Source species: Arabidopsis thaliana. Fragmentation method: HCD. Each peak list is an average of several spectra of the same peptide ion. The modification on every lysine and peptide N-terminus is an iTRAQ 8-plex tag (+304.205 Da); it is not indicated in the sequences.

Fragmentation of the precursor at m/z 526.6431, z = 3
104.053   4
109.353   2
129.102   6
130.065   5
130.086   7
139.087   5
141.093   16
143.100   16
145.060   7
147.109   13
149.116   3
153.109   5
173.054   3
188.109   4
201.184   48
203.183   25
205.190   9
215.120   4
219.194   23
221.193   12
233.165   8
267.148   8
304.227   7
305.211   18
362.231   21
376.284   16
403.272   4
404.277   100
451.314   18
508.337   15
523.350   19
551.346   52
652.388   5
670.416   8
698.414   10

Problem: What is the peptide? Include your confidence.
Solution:
#1 VFFLDGSGK (99%)

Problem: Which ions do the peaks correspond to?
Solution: 145.06: int. GS, 173.05: int. DG, 305.21: whole tag, 376.28: a1, 404.28: b1, 451.31: y1, 508.34: y2, 523.35: a2, 551.35: b2, 652.39: y4, 670.42: a3, 698.41: b3

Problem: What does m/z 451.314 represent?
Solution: The ion at m/z 451.314 is y1, corresponding to the last residue (K), charge 1+.